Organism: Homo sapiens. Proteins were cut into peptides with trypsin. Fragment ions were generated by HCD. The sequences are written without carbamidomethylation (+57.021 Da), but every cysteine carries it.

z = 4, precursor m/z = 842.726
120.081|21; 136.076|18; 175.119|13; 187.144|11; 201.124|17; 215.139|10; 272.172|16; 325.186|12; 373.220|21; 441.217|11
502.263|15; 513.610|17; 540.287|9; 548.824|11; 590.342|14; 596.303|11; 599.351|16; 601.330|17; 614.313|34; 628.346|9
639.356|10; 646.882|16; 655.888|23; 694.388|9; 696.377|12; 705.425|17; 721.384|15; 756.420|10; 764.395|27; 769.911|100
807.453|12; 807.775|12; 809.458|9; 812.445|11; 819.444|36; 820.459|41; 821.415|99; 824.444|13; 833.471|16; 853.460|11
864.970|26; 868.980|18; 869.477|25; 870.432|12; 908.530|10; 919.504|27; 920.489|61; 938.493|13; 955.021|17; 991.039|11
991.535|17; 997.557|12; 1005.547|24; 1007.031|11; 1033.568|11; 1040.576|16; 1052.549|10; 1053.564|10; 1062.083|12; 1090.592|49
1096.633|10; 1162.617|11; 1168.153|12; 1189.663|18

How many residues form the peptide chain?
It has 31 residues.

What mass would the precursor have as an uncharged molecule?
Applying (m/z − 1.00728) × 4 yields 3366.875 Da.

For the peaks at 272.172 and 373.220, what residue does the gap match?
Delta = 101.048; match: threonine (T) (residue mass 101.048).

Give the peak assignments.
{"y1 +R": 175.119, "y2 +P": 272.172, "y3 +T": 373.220, "y4 +E": 502.263, "y5 +V": 601.330, "y6 +Y": 764.395, "y7 +G": 821.415, "y8 +V": 920.489, "y9 +I": 1033.568, "y10 +G": 1090.592, "y11 +V": 1189.663, "y16++": 864.970, "b5": 599.351, "b9": 997.557, "b10 +V": 1096.633, "b10++": 548.824, "b12++ +TI": 655.888, "b13++ +V": 705.425, "b15++ +ET": 820.459, "b18++ +PPM[+15.9949]": 991.039, "b19++ +V": 1040.576, "b22++ +VVG": 1168.153, "b3-NH3": 325.186, "b8-H2O": 908.530, "b11-H2O++": 590.342, "b12-H2O++": 646.882, "internal-TI-CO": 187.144, "internal-VT": 201.124, "internal-TI": 215.139, "internal-PPM[+15.9949]V": 441.217, "internal-PPM[+15.9949]VV": 540.287, "internal-PPM[+15.9949]VVV": 639.356, "Imm-Y": 136.076, "b18++ isotope": 991.535}

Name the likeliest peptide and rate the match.
VNKKEVVEAVTIVETPPM[+15.9949]VVVGIVGYVETPR, probability 99%

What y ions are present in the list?
y1, y2, y3, y4, y5, y6, y7, y8, y9, y10, y11 and y16.